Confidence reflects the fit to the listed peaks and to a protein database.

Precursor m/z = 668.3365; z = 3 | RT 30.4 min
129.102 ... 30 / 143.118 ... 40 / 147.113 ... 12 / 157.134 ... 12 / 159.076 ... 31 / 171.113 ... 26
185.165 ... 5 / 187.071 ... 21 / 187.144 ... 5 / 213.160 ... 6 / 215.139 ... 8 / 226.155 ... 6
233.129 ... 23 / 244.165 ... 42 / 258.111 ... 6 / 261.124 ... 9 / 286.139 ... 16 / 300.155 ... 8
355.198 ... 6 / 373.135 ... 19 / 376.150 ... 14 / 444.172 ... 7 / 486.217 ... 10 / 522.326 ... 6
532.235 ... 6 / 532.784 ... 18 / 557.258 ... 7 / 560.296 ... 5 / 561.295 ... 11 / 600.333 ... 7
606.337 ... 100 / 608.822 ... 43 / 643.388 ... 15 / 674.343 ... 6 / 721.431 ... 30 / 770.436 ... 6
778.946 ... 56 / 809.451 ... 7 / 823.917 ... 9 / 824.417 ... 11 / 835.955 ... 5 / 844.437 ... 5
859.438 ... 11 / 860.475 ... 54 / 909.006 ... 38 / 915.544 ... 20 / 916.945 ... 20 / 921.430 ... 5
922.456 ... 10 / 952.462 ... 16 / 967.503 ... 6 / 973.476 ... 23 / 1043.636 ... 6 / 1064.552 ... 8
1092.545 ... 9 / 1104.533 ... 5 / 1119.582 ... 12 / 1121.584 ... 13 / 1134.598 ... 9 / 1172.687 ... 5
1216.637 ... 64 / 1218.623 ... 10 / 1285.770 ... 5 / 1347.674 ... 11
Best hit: VADAGEIMPPKSTWFEPK
Conf.: 0.99
Precursor mass error: +0.3 ppm | Explained intensity: 40% | Bond coverage: 9 of 17 | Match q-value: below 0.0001 | Species: Akkermansia muciniphila | Residues the ladder does not order: G5-I7, P10-E16
Identified fragments:
ion	m/z
y_1-H2O	129.102
a_2	143.118
y_1	147.113
b_2	171.113
y_2-H2O	226.155
y_2	244.165
internal ADA	258.111
b_3	286.139
internal GEI	300.155
y_3-H2O	355.198
internal DAGE	373.135
y_9^2	560.296
y_10^2	608.822
y_11^2	674.343
y_14^2	823.917
y_14^2 iso1	824.417
y_15^2	859.438
y_16^2	916.945
y_17^2	952.462
b_11-NH3	1092.545
y_9	1119.582
y_10	1216.637
y_11	1347.674
Likely interfering peptide: DAPYDGVLEKPLRITGMK (3+, m/z 668.36): b_2 187.071, y_8 915.544, y_9 1043.636, y_10 1172.687, y_11 1285.770

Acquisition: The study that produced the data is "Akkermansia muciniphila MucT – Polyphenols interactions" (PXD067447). Organism(s): Akkermansia muciniphila ATCC BAA-835. Sample details: strain: MucT (ATCC BAA-835); material: cells; medium: basal medium; treatment: vehicle control; time: 12 h. Peptides were generated by digestion with trypsin. The peptide ions were fragmented by HCD; the mass spectrometer was Orbitrap Exploris 480.